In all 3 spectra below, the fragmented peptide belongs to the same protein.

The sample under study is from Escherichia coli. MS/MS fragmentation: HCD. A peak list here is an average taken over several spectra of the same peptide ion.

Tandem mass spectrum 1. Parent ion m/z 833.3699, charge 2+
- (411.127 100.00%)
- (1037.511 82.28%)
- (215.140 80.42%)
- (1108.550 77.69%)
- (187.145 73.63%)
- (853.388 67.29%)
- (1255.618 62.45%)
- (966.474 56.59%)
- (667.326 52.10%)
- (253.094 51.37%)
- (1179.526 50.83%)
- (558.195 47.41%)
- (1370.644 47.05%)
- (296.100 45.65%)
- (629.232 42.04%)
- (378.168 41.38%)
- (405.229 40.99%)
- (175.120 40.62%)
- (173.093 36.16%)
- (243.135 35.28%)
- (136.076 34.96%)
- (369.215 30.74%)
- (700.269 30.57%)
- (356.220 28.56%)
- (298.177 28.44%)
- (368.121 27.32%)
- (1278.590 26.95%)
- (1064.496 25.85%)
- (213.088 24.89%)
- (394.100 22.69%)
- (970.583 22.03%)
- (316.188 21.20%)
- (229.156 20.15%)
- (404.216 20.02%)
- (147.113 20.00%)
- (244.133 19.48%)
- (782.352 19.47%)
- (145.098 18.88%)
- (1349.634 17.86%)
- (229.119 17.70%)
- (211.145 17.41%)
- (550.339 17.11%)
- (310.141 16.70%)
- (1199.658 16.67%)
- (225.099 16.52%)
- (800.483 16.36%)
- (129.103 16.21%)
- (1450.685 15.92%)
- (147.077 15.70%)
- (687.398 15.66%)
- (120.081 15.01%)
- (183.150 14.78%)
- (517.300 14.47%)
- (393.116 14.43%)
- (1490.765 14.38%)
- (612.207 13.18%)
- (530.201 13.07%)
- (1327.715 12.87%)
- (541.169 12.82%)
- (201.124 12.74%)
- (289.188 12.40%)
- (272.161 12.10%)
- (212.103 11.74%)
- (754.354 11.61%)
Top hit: [+43.0058]-DHDFAAIADFDMVR
Chance of being right: 99%
Marked peaks:
imm F	120.081
y1	175.120
internal-HD-CO	225.099
internal-HD	253.094
b2	296.100
b3-H2O	393.116
y3	405.229
b3	411.127
a4	530.201
b4	558.195
b5	629.232
y5	667.326
b6	700.269
y13^2	754.354
y6	782.352
y7	853.388
y8	966.474
y9	1037.511
y10	1108.550
y11	1255.618
y12	1370.644

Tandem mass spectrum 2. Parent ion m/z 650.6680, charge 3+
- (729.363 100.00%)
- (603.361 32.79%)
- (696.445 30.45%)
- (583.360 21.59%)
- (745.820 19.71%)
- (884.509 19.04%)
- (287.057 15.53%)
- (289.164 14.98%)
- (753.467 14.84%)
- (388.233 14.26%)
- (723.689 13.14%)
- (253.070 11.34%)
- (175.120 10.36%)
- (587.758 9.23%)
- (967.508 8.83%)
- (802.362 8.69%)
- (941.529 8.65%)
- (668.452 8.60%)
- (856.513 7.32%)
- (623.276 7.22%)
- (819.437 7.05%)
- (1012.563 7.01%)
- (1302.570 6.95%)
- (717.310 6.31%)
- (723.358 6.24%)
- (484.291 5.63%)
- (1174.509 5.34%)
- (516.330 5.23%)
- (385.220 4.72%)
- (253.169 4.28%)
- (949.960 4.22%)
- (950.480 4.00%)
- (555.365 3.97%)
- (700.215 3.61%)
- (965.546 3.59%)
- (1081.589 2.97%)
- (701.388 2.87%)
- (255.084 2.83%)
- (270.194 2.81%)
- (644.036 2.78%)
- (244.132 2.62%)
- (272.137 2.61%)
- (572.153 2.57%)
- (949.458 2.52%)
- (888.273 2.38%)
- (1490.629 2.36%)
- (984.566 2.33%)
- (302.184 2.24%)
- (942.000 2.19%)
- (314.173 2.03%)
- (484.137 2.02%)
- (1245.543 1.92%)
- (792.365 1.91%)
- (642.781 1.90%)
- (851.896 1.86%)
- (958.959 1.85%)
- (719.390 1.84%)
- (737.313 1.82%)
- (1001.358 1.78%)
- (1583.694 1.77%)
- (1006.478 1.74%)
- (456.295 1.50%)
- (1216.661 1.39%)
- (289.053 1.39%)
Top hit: LRDVVIGM[+15.9949]GACTDSKVNR
Chance of being right: 99%
Marked peaks:
y1	175.120
b2-NH3	253.169
b2	270.194
y2-NH3	272.137
y2	289.164
y5^2	302.184
internal-DVV	314.173
b3	385.220
y3	388.233
a4	456.295
b4	484.291
y4	516.330
a5	555.365
b5	583.360
y5	603.361
a6	668.452
b6	696.445
b7	753.467
y7	819.437

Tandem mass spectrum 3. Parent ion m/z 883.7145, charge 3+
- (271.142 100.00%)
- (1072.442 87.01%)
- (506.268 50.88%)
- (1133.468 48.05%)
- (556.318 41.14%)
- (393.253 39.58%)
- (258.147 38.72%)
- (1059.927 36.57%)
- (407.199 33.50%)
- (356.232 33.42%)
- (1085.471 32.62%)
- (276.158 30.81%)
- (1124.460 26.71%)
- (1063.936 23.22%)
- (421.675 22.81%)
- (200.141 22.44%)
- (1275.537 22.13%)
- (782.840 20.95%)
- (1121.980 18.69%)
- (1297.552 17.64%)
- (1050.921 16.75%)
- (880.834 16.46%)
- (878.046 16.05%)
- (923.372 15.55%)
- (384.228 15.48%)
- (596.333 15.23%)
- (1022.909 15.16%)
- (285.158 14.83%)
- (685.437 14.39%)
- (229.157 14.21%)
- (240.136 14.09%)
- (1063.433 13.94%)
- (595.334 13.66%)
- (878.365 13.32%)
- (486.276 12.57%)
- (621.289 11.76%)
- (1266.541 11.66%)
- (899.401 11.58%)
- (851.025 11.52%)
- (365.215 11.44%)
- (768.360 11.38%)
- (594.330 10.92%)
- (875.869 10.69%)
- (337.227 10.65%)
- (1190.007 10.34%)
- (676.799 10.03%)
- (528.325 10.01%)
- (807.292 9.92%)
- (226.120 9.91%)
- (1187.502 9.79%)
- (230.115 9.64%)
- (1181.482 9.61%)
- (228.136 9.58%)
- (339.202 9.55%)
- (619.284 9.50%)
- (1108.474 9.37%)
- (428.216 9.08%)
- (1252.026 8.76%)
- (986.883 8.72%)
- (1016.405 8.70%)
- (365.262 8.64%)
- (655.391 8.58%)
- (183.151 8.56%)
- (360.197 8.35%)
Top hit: VGNLFSADLFYSPDGEMFDVMEK, carrying a potassium ion in place of a proton (+37.956 Da) at an undetermined site
Chance of being right: 99%
Marked peaks:
internal-NL-CO	200.141
internal-NL	228.136
y2-H2O	258.147
b3	271.142
y2	276.158
internal-GNL	285.158
a4	356.232
b4	384.228
y3	407.199
y4	506.268
y5	621.289
y6	768.360
precursor-NH3^3	878.046
y7	899.401
y15^2	923.372
y17^2	1016.405
y18-H2O^2	1050.921
y18^2	1059.927
y9	1085.471
y19-H2O^2	1124.460
y19^2	1133.468
y20-NH3^2	1181.482
y20^2	1190.007
y22-H2O^2	1266.541
y22^2	1275.537

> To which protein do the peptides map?
Purine nucleoside phosphorylase DeoD-type (deoD, P0ABP8).

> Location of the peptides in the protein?
LRDVVIGMGACTDSKVNR (101-118), DHDFAAIADFDMVR (123-136), VGNLFSADLFYSPDGEMFDVMEK (151-173).

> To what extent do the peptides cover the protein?
23% of the protein: 55 of 239 residues.